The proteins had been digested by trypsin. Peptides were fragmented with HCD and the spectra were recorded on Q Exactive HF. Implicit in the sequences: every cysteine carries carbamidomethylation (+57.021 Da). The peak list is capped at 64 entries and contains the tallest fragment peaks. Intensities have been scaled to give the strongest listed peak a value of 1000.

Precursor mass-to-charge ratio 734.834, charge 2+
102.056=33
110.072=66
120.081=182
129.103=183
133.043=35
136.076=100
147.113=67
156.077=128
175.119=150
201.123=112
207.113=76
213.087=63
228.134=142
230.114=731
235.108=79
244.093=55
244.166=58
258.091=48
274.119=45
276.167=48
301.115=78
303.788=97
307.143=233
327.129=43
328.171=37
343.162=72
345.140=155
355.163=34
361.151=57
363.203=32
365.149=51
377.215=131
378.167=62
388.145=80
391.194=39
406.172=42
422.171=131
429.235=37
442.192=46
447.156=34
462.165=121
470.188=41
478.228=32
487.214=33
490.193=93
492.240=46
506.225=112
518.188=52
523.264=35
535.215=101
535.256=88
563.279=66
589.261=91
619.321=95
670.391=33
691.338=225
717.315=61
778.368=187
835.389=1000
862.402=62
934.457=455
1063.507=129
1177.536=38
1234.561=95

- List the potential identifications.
  1. FSGNEVGSGAADTTR, 0.99

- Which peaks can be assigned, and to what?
  102.056 = imm(E), 120.081 = imm(F), 175.119 = y1, 207.113 = a2, 235.108 = b2, 244.093 = internal NE, 274.119 = b3-H2O, 276.167 = y2, 301.115 = internal GNE, 343.162 = internal NEV, 377.215 = y3, 388.145 = internal SGNE, 406.172 = b4, 492.240 = y4, 518.188 = b5-NH3, 535.215 = b5, 563.279 = y5, 691.338 = y7, 778.368 = y8, 835.389 = y9, 934.457 = y10, 1063.507 = y11, 1177.536 = y12, 1234.561 = y13

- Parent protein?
  Uncharacterized protein LOC116306320 (LOC116306320, A0A6P8IYH0, Actinia tenebrosa), residues 517 to 531 (not unique: other genes encoding it, 2).